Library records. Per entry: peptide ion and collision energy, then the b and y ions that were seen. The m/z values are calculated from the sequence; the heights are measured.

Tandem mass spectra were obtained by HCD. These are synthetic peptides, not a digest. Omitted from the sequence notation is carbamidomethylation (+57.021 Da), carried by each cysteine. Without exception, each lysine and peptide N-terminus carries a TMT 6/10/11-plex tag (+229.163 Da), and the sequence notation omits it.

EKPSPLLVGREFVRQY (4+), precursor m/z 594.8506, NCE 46
- 182.0812 | 140 y1
- 310.1397 | 30 y2
- 358.7390 | 470 b2^2
- 359.2128 | 220 b1
- 407.2654 | 60 b3^2
- 450.7814 | 999 b4^2
- 466.2408 | 60 y3
- 499.3078 | 70 b5^2
- 512.6606 | 50 b10^3
- 555.6749 | 40 b11^3
- 555.8498 | 500 b6^2
- 565.3093 | 40 y4
- 577.3093 | 10 y9^2
- 604.6976 | 30 b12^3
- 612.3918 | 150 b7^2
- 637.7205 | 30 b13^3
- 661.9260 | 20 b8^2
- 673.3965 | 10 y15^3
- 690.4368 | 20 b9^2
- 712.3777 | 80 y5
- 716.4707 | 30 b2
- 738.9197 | 30 y12^2
- 782.4357 | 10 y13^2
- 830.9621 | 50 y14^2
- 841.4203 | 50 y6
- 900.5555 | 10 b4
- 1110.6923 | 10 b6

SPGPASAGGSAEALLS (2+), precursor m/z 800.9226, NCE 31
- 219.1339 | 250 y2
- 317.2022 | 888 b1
- 332.2180 | 111 y3
- 471.2765 | 222 b3
- 639.3663 | 971 b5
- 726.3984 | 610 b6
- 797.4355 | 999 b7
- 854.4570 | 388 b8
- 911.4784 | 444 b9
- 998.5104 | 583 b10
- 1069.5476 | 250 b11
- 1198.5901 | 250 b12
- 1269.6273 | 472 b13
- 1382.7113 | 139 b14

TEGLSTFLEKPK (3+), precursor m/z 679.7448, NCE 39
- 331.2179 | 150 b1
- 376.2757 | 140 y1
- 415.7968 | 290 y3^2
- 460.2605 | 200 b2
- 473.3285 | 999 y2
- 480.3181 | 150 y4^2
- 517.2819 | 130 b3
- 536.8602 | 150 y5^2
- 610.3943 | 70 y6^2
- 630.3660 | 160 b4
- 660.9182 | 60 y7^2
- 704.4342 | 120 y8^2
- 717.3980 | 110 b5
- 760.9763 | 50 y9^2
- 782.9530 | 370 b10^2
- 789.4870 | 130 y10^2
- 818.4457 | 150 b6
- 830.5864 | 90 y3
- 854.0083 | 110 y11^2
- 959.6290 | 100 y4
- 965.5141 | 140 b7
- 1072.7130 | 50 y5
- 1078.5981 | 80 b8
- 1207.6407 | 100 b9
- 1219.7815 | 20 y6
- 1320.8291 | 10 y7

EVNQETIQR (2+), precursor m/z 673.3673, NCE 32
- 175.1190 | 729 y1
- 303.1775 | 90 y2
- 359.2128 | 769 b1
- 416.2616 | 90 y3
- 458.2812 | 410 b2
- 517.3093 | 619 y4
- 572.3242 | 360 b3
- 646.3519 | 130 y5
- 700.3827 | 460 b4
- 774.4105 | 180 y6
- 829.4253 | 999 b5
- 888.4534 | 649 y7
- 930.4730 | 979 b6
- 987.5218 | 859 y8
- 1043.5570 | 639 b7
- 1171.6156 | 669 b8

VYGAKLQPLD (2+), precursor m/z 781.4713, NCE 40
- 247.1288 | 140 y2
- 329.2386 | 699 b1
- 344.1816 | 180 y3
- 472.2402 | 10 y4
- 489.3128 | 729 b5^2
- 492.3019 | 280 b2
- 545.8549 | 549 b6^2
- 549.3234 | 220 b3
- 609.8842 | 999 b7^2
- 620.3605 | 250 b4
- 658.4105 | 50 b8^2
- 714.9526 | 40 b9^2
- 942.5822 | 20 y6
- 977.6184 | 140 b5
- 1013.6193 | 20 y7
- 1070.6407 | 40 y8
- 1090.7025 | 60 b6
- 1218.7611 | 50 b7
- 1233.7041 | 60 y9

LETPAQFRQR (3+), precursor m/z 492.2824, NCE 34
- 175.1190 | 470 y1
- 230.1430 | 10 y3^2
- 303.1775 | 150 y2
- 303.6772 | 70 y4^2
- 343.2543 | 150 b1
- 367.7065 | 40 y5^2
- 403.2250 | 10 y6^2
- 451.7514 | 180 y7^2
- 459.2786 | 30 y3
- 472.2969 | 509 b2
- 502.2752 | 559 y8^2
- 566.7965 | 240 y9^2
- 573.3445 | 999 b3
- 586.8349 | 220 b8^2
- 650.8642 | 200 b9^2
- 734.4056 | 30 y5
- 741.4344 | 190 b5
- 869.4930 | 50 b6
- 902.4955 | 30 y7
- 1016.5614 | 10 b7

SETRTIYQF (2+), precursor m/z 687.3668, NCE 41
- 166.0863 | 323 y1
- 294.1448 | 147 y2
- 317.2022 | 353 b1
- 352.2004 | 470 b4^2
- 402.7243 | 294 b5^2
- 446.2448 | 999 b2
- 457.2082 | 118 y3
- 459.2663 | 176 b6^2
- 540.7980 | 206 b7^2
- 547.2925 | 588 b3
- 604.8273 | 323 b8^2
- 703.3936 | 118 b4
- 804.4413 | 147 b5
- 827.4410 | 147 y6
- 917.5254 | 176 b6
- 928.4887 | 999 y7
- 1057.5312 | 147 y8

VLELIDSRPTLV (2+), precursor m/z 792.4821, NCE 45
- 231.1703 | 220 y2
- 329.2386 | 899 b1
- 332.2180 | 40 y3
- 429.2708 | 220 y4
- 442.3227 | 460 b2
- 571.3653 | 999 b3
- 578.3504 | 40 b8^2
- 585.3719 | 40 y5
- 628.3665 | 90 y11^2
- 672.4039 | 989 y6
- 684.4493 | 519 b4
- 787.4308 | 40 y7
- 797.5334 | 130 b5
- 900.5149 | 20 y8
- 912.5604 | 210 b6
- 999.5924 | 40 b7
- 1013.5990 | 50 y9
- 1142.6416 | 40 y10
- 1255.7256 | 70 y11

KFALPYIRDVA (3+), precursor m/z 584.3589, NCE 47
- 189.1234 | 20 y2
- 294.2177 | 400 b1^2
- 367.7519 | 509 b2^2
- 403.2704 | 999 b3^2
- 417.2294 | 10 y7^2
- 459.8125 | 909 b4^2
- 460.2514 | 50 y4
- 508.3389 | 100 b5^2
- 573.3355 | 110 y5
- 587.4281 | 140 b1
- 589.8705 | 150 b6^2
- 734.4965 | 110 b2
- 736.3988 | 70 y6
- 805.5336 | 100 b3
- 833.4516 | 240 y7
- 918.6177 | 80 b4
- 946.5356 | 50 y8
- 1017.5728 | 40 y9
- 1164.6411 | 50 y10

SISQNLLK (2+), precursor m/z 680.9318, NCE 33
- 317.2022 | 659 b1
- 376.2757 | 999 y1
- 430.2863 | 559 b2
- 489.3598 | 559 y2
- 517.3184 | 330 b3
- 602.4438 | 280 y3
- 645.3769 | 330 b4
- 716.4868 | 400 y4
- 759.4199 | 460 b5
- 844.5453 | 320 y5
- 872.5039 | 559 b6
- 931.5774 | 799 y6
- 985.5880 | 480 b7
- 1044.6615 | 290 y7